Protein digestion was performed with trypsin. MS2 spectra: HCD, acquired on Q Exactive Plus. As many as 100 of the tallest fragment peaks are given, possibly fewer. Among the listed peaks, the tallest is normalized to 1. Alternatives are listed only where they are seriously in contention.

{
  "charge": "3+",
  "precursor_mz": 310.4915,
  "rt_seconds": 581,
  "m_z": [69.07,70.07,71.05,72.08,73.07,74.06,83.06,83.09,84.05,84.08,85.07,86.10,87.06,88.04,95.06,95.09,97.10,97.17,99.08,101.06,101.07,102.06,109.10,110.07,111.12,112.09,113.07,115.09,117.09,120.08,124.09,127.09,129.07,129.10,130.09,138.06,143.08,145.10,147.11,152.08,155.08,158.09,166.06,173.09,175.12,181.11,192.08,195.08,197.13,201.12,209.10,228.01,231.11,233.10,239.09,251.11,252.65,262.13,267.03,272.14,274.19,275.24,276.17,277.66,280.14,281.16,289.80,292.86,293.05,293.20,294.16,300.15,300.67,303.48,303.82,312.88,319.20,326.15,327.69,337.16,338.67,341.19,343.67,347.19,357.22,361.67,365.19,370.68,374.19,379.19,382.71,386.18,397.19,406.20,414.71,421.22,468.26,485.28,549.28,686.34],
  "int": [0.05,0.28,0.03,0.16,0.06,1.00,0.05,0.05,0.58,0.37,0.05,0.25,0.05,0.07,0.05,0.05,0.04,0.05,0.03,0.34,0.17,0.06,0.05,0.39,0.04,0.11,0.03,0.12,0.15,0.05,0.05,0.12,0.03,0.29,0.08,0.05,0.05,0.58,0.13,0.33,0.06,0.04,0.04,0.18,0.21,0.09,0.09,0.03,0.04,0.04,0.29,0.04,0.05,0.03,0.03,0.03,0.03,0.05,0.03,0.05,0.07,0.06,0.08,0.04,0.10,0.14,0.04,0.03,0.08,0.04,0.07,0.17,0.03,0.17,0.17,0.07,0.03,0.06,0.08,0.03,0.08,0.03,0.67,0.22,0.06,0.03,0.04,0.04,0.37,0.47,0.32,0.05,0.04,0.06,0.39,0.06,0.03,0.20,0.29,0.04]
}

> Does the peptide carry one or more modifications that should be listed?
Yes (oxidation on M6).

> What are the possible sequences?
TAAHQM[+15.9949]VR (confidence 99%)

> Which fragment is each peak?
a1+ at 74.06, y5++ at 343.67, a2+ at 145.10, immonium Q-NH3 at 84.05, y6++ at 379.19, y7++ at 414.71, immonium H at 110.07, y7-CH4SO++ at 382.71, y4+ at 549.28, y6-CH4SO++ at 347.19, y1+ at 175.12, y4-CH4SO+ at 485.28, b2+ at 173.09, immonium Q at 101.07, immonium V at 72.08, immonium R-NH3 at 112.09, internal-AAH at 280.14, y2+ at 274.19, y3+ at 421.22, y3-CH4SO+ at 357.22, b2-H2O+ at 155.08, y7-NH3++ at 406.20, y6-NH3++ at 370.68, y5+ at 686.34, y1-NH3+ at 158.09, internal-AHQ at 337.16